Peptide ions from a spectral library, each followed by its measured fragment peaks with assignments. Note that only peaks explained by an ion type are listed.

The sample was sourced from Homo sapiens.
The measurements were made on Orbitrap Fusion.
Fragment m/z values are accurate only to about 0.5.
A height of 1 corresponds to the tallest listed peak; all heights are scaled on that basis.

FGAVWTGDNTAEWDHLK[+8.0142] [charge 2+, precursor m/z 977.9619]
159.02 <0.218> <imm(W)>
205.10 <0.498> <b2>
251.14 <0.105> <y2-NH3>
276.11 <1.000> <b3>
347.17 <0.361> <a4>
375.17 <0.180> <b4>
405.29 <0.248> <y3>
520.26 <0.132> <y4>
533.30 <0.091> <a5>
561.30 <0.119> <b5>
706.38 <0.210> <y5>
707.43 <0.079> <y5 13C>
835.45 <0.156> <y6>
906.42 <0.144> <y7>
1007.44 <0.097> <y8>
1121.50 <0.203> <y9>
1122.49 <0.088> <y9 13C>
1236.51 <0.088> <y10>
1275.56 <0.077> <y11-H2O>
1293.54 <0.538> <y11>
1294.52 <0.292> <y11 13C>
1376.56 <0.121> <y12-H2O>
1394.56 <0.683> <y12>
1395.55 <0.392> <y12 13C>
1562.59 <0.081> <y13-H2O>
1563.61 <0.100> <y13-NH3>
1580.62 <0.461> <y13>
1581.61 <0.316> <y13 13C>
Confidence in the match: very high

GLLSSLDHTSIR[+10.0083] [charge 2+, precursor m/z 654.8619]
143.15 <0.580> <a2>
171.09 <0.381> <b2>
185.09 <0.311> <y1>
284.11 <0.197> <b3>
369.70 <0.105> <y6++>
385.21 <0.124> <y3>
460.81 <0.101> <y8-H2O++>
469.85 <0.212> <y8++>
486.31 <0.232> <y4>
504.28 <0.086> <y9-H2O++>
513.32 <0.438> <y9++>
560.86 <0.186> <y10-H2O++>
570.04 <0.387> <y10++>
605.38 <0.092> <y5-H2O>
623.31 <0.758> <y5>
624.30 <0.144> <y5 13C>
738.32 <0.402> <y6>
739.29 <0.138> <y6 13C>
851.34 <0.357> <y7>
852.42 <0.128> <y7 13C>
938.50 <0.508> <y8>
939.46 <0.260> <y8 13C>
1007.44 <0.188> <y9-H2O>
1025.44 <1.000> <y9>
1026.41 <0.514> <y9 13C>
1138.53 <0.296> <y10>
1139.55 <0.181> <y10 13C>
Confidence in the match: very high

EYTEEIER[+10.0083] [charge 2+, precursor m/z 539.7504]
136.11 <0.377> <imm(Y)>
167.02 <0.140> <y1-H2O>
185.08 <1.000> <y1>
265.07 <0.624> <a2>
275.09 <0.180> <b2-H2O>
314.18 <0.212> <y2>
376.04 <0.172> <b3-H2O>
427.27 <0.463> <y3>
530.92 <0.141> <precursor-H2O++>
556.28 <0.640> <y4>
667.26 <0.162> <y5-H2O>
685.26 <0.390> <y5>
686.23 <0.167> <y5 13C>
786.36 <0.665> <y6>
787.37 <0.332> <y6 13C>
Confidence in the match: very high